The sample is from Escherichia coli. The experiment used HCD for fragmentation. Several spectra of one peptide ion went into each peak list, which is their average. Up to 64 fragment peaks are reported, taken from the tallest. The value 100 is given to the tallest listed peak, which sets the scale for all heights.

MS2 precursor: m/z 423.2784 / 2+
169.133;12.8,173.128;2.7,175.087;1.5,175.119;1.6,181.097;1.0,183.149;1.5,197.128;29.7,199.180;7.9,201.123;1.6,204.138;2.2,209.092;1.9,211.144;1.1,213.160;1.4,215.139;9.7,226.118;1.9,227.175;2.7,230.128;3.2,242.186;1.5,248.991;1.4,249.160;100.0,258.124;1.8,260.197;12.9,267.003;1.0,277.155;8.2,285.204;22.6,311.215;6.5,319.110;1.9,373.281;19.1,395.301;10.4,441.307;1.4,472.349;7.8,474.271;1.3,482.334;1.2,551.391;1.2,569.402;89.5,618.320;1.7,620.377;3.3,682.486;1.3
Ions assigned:
y2 260.197
y3 373.281
y4 472.349
y5 569.402
y5^2 285.204
y6 682.486
b2 277.155
y2-18 242.186
a2 249.160
internal-PV-28 169.133
internal-IP-28 183.149
internal-PV 197.128
internal-LI-28 199.180
internal-IP 211.144
internal-VL 213.160
internal-LI 227.175
Suggested sequence: YIPVLIK (0.99)
Elemental formula: C43H72N8O9
Theoretical neutral mass: 844.5422 Da
Share of listed intensity explained: 84%
Backbone bonds with an ion: 5 of 6
From protein: Tryptophanase (tnaA, P0A853)
Species: Escherichia coli
Order not fixed by the main ion series: I6-K7